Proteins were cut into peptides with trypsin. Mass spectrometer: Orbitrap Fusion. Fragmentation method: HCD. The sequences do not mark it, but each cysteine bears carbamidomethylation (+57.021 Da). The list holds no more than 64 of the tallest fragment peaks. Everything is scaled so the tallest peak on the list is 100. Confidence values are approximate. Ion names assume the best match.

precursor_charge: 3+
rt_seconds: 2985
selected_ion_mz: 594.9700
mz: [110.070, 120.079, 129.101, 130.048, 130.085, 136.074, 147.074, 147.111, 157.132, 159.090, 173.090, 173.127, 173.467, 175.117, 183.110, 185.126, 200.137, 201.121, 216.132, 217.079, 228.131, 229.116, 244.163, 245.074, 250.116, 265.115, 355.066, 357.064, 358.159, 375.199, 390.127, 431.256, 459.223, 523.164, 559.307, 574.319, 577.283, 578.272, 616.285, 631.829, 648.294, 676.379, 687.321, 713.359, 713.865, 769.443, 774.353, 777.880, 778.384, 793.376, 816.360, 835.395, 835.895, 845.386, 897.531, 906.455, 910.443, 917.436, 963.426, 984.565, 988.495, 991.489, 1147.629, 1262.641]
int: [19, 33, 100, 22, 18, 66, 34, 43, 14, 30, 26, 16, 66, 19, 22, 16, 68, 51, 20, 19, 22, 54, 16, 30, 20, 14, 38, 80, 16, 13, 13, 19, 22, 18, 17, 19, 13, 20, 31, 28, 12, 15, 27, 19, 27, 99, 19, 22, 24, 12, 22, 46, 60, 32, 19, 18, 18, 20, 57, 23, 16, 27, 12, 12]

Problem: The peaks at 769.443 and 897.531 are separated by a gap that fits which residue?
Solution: They sit 128.088 apart, and that matches lysine (K) (residue mass 128.095).

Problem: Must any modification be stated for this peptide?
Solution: Negative.

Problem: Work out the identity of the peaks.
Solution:
y1-H2O 129.101
y1-NH3 130.085
imm Y 136.074
y1 147.111
a2 201.121
y4++ 216.132
b2 229.116
b3 358.159
y4 431.256
y5 559.307
y10++ 574.319
y11++ 631.829
y12++ 713.359
y12++ isotope 713.865
y7 769.443
y13++ 777.880
y13++ isotope 778.384
y14++ 835.395
y14++ isotope 835.895
y8 897.531
y9 984.565
y10 1147.629
y11 1262.641

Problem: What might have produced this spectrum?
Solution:
  IDEYDYSKPLQGQVK, confident, 99%

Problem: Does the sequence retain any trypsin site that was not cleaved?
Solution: No missed cleavages.

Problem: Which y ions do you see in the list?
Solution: y1, y4, y5, y7, y8, y9, y10, y11, y12, y13 and y14.

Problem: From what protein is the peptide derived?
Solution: Succinate dehydrogenase [ubiquinone] flavoprotein subunit, mitochondrial (H4Q32_006577, A0ABQ8LRC4), residues 599 to 613 (not unique: other genes encoding it, 1).